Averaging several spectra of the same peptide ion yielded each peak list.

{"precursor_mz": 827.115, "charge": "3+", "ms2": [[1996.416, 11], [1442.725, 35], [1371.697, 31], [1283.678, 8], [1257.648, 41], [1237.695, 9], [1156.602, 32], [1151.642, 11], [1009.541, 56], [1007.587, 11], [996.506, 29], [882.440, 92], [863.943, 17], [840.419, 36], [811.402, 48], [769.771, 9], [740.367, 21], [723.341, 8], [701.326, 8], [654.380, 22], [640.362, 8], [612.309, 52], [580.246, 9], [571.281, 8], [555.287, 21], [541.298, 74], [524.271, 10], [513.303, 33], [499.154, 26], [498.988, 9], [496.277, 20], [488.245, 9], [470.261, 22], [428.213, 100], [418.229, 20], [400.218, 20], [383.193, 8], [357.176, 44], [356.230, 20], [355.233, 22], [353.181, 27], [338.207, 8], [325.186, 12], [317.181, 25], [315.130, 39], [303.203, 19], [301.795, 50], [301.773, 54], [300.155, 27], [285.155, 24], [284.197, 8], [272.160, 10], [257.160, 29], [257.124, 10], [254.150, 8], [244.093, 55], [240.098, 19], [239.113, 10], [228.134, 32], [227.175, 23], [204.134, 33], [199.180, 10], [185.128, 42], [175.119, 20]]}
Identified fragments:
| m/z | ion |
|---|---|
| 185.128 | b2 |
| 199.180 | internal LI-CO |
| 204.134 | y2 |
| 227.175 | internal LI |
| 228.134 | internal GGI |
| 244.093 | internal DQ |
| 257.124 | internal AQG |
| 272.160 | a3 |
| 285.155 | internal GGGI |
| 300.155 | b3 |
| 303.203 | y3 |
| 315.130 | internal ADQ |
| 355.233 | internal QLI |
| 357.176 | internal DQL |
| 400.218 | y4-H2O |
| 418.229 | y4 |
| 428.213 | b4 |
| 470.261 | internal DQLI |
| 513.303 | a5 |
| 524.271 | b5-NH3 |
| 541.298 | b5 |
| 555.287 | y5 |
| 612.309 | y6 |
| 654.380 | b6 |
| 723.341 | y7-NH3 |
| 740.367 | y7 |
| 811.402 | y8 |
| 863.943 | y18²⁺ |
| 882.440 | y9 |
| 1009.541 | y10 |
| 1156.602 | y11 |
| 1257.648 | y12 |
| 1371.697 | y13 |
| 1442.725 | y14 |
Top hit: IADQLIVGGGIANTFI[Methyl]AAQGHDVGK [confident]
Calculated mass: 2478.3231 Da | Protein's organism: Escherichia coli | Order not fixed by the main ion series: I1-A2, G8-I11, G24-K25

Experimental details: This sample is of Escherichia coli origin. The data were collected using HCD fragmentation.